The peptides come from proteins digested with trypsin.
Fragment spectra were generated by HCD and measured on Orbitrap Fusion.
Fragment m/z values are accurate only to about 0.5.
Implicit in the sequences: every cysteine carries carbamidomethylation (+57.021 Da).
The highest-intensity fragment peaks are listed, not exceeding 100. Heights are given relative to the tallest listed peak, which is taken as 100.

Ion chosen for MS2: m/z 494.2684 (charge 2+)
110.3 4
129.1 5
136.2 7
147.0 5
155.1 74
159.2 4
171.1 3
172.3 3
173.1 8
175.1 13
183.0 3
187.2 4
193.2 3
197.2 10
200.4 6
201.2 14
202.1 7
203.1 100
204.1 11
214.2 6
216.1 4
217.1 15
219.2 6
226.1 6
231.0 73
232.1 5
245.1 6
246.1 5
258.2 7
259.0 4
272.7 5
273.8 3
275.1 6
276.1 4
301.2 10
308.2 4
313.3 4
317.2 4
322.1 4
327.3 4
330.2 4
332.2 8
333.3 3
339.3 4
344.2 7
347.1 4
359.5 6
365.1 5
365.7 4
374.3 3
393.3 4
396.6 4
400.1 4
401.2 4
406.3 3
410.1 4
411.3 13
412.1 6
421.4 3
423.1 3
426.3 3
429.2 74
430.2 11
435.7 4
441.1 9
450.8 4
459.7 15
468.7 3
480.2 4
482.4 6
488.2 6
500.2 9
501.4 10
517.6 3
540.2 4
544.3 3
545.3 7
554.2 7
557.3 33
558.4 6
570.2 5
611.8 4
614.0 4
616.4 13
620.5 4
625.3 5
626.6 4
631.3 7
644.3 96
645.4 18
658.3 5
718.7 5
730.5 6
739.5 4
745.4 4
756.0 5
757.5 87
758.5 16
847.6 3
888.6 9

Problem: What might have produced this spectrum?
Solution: VMISGAPGAGK
Probability: 0.99

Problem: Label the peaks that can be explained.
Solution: [(203.1, "a2"), (644.3, "y8"), (757.5, "y9"), (429.2, "y5"), (231.0, "b2"), (557.3, "y7"), (645.4, "y8 iso1"), (758.5, "y9 iso1"), (411.3, "y5-H2O"), (430.2, "y5 iso1"), (204.1, "y2"), (500.2, "y6"), (888.6, "y10"), (332.2, "y4"), (258.2, "y3-NH3"), (344.2, "b3"), (488.2, "b5"), (558.4, "y7 iso1"), (275.1, "y3"), (129.1, "y1-H2O"), (739.5, "y9-H2O")]